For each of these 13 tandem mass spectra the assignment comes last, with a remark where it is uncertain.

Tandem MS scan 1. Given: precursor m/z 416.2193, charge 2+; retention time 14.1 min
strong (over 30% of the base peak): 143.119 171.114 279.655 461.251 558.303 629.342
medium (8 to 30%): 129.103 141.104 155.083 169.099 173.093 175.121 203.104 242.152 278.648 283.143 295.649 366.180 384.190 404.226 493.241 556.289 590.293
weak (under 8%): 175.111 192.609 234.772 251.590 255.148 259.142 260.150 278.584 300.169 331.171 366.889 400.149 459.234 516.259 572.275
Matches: none found

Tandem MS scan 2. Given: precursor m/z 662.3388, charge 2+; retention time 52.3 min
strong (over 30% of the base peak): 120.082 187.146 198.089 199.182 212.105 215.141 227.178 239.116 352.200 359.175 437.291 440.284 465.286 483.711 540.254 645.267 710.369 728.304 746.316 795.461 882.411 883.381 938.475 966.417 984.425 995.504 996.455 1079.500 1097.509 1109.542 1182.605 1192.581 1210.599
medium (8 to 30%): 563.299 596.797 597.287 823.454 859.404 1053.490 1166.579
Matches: unknown

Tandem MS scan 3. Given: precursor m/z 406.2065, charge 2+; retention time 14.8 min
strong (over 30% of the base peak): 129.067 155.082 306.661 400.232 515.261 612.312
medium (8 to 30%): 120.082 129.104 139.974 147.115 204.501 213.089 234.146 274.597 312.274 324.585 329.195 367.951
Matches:
1. GAAPDAPGR - confident
Peaks accounted for: 329.195 (y3), 400.232 (y4), 515.261 (y5), 612.312 (y6), 306.661 (y6++), 129.067 (b2), 155.082 (int(PG)), 213.089 (int(PD))

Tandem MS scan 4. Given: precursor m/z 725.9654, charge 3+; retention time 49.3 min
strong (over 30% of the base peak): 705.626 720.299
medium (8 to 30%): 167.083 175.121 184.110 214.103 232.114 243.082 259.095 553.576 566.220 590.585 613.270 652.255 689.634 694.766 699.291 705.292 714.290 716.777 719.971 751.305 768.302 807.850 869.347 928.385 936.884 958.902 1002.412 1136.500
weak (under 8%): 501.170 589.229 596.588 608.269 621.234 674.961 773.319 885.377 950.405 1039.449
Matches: no peptide assigned

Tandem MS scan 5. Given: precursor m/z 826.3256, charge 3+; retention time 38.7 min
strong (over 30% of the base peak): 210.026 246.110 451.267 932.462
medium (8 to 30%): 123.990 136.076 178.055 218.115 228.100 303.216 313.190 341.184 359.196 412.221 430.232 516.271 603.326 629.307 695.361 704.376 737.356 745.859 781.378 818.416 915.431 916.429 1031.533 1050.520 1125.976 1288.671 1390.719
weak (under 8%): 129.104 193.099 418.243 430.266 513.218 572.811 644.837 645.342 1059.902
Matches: unassigned

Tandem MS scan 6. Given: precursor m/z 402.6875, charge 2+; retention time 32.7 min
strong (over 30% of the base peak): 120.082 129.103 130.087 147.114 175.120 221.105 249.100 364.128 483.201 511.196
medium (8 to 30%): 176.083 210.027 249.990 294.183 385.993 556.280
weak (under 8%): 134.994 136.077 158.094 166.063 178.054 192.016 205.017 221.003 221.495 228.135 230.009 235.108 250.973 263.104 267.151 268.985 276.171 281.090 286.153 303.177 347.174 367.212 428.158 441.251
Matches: no peptide assigned

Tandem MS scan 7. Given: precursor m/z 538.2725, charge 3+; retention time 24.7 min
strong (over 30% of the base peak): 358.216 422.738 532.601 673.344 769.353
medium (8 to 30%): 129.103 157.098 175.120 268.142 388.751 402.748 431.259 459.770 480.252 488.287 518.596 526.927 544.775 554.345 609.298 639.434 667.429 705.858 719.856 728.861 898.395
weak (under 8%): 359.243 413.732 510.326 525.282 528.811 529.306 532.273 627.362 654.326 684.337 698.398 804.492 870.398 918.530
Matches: no peptide assigned

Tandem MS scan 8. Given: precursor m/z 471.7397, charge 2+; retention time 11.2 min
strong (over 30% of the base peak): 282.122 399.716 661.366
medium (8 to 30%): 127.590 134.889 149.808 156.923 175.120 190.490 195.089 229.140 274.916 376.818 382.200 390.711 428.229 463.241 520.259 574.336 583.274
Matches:
1. SGHSNVVSR - fairly confident
Peaks accounted for: 175.120 (y1), 574.336 (y5), 661.366 (y6), 399.716 (y7++), 428.229 (y8++), 282.122 (b3), 390.711 (y7-H2O++), 195.089 (int(GH))

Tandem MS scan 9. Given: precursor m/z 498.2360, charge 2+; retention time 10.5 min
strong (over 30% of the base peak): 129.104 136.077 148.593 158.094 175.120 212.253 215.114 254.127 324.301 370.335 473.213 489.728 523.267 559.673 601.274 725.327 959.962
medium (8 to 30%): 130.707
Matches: no confident match

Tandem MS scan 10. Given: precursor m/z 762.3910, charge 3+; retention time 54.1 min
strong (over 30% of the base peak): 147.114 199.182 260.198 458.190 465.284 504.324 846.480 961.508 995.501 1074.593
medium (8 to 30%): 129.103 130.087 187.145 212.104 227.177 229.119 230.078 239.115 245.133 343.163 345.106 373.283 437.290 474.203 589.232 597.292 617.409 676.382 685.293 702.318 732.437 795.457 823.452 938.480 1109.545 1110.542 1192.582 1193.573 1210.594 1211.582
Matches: unidentified

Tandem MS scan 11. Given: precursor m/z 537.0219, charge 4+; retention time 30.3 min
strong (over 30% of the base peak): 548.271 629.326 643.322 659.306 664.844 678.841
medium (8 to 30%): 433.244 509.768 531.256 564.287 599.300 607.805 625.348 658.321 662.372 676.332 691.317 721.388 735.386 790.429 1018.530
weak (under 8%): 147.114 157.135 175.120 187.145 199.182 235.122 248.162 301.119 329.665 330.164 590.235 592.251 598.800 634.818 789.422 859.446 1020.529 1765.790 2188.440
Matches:
1. LARARDEWESAALQNASTR - fairly confident
Peaks accounted for: 175.120 (y1), 548.271 (y5), 676.332 (y6), 789.422 (y7), 1018.530 (y10), 509.768 (y10++), 564.287 (b9++), 607.805 (b10++), 643.322 (b11++), 678.841 (b12++), 735.386 (b13++), 531.256 (y5-NH3), 658.321 (y6-H2O), 659.306 (y6-NH3), 329.665 (y6-H2O++), 330.164 (y6-NH3++), 598.800 (b10-H2O++), 599.300 (b10-NH3++), 634.818 (b11-NH3++), 157.135 (a2)

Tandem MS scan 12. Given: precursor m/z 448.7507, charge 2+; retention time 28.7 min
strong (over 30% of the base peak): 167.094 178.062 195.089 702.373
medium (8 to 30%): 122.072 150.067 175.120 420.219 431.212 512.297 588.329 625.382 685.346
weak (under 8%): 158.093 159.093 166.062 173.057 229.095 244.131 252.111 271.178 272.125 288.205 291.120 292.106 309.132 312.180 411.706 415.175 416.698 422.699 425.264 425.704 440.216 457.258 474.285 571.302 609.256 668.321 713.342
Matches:
1. DGVLSIHR - fairly confident
Peaks accounted for: 175.120 (y1), 312.180 (y2), 425.264 (y3), 512.297 (y4), 625.382 (y5), 173.057 (b2), 272.125 (b3), 158.093 (y1-NH3), 244.131 (a3)

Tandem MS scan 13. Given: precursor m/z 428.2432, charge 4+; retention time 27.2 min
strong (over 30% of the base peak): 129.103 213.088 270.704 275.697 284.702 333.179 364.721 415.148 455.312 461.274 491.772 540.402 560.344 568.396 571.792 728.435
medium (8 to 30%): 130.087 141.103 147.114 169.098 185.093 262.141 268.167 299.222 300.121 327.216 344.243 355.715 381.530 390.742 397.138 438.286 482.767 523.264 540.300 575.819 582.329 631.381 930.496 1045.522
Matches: unknown

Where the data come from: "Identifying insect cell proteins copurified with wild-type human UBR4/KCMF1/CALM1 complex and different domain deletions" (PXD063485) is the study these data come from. Material from Trichoplusia ni was analysed. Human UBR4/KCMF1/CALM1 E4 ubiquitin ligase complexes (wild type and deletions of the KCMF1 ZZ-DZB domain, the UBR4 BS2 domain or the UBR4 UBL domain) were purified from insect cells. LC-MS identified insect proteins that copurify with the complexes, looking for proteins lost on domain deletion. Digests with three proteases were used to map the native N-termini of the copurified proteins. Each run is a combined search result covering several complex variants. The protease used was trypsin. How were the spectra acquired? On Orbitrap Exploris 480, using HCD.